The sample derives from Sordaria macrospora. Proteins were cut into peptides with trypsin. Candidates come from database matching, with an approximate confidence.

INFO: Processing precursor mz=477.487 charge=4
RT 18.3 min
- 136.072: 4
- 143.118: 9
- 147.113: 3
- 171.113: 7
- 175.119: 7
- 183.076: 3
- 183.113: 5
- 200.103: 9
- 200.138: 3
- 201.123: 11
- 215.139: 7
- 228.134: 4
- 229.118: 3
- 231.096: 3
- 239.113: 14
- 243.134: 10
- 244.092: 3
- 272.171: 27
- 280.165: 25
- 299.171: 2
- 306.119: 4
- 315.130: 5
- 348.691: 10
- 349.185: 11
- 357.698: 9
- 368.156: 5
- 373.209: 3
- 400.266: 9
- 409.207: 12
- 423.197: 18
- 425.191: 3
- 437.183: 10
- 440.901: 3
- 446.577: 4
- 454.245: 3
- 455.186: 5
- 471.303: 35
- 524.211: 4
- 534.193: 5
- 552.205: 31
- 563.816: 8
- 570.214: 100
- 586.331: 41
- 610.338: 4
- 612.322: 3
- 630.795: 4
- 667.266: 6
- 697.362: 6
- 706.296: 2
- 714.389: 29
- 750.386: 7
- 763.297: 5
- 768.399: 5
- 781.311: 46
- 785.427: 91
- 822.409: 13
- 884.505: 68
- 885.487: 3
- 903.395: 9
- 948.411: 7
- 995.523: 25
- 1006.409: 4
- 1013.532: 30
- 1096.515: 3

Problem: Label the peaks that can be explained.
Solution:
internal-VA-CO: 143.118
internal-VA: 171.113
y1: 175.119
internal-AQ: 200.103
internal-AK: 200.138
internal-EV-CO: 201.123
internal-LE-CO: 215.139
internal-NL: 228.134
internal-EV: 229.118
internal-TE: 231.096
b2: 239.113
internal-LE: 243.134
internal-QD: 244.092
y2: 272.171
internal-VAQ: 299.171
internal-AQD: 315.130
y6-H2O 2+: 348.691
y6-NH3 2+: 349.185
y6 2+: 357.698
b3: 368.156
y3: 400.266
y12 3+: 446.577
b4: 455.186
y4: 471.303
b5-H2O: 552.205
y10 2+: 563.816
b5: 570.214
y5: 586.331
y11-NH3 2+: 612.322
b6: 667.266
y6-NH3: 697.362
y6: 714.389
b7-H2O: 763.297
y7-NH3: 768.399
b7: 781.311
y7: 785.427
y9-H2O: 995.523
b9-NH3: 1006.409
y9: 1013.532

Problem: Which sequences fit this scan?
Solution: HTESDPNLEVAQDAKPR
Conf.: 99%

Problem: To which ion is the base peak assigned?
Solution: The peak at m/z 570.214 is b5: the first 5 residues (HTESD), charge 1+.

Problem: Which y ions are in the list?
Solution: y1, y2, y3, y4, y5, y6, y7, y9, y10 and y12.

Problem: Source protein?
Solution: Kinase (SMACR_07786, A0A8S8ZLA3), residues 764 to 780.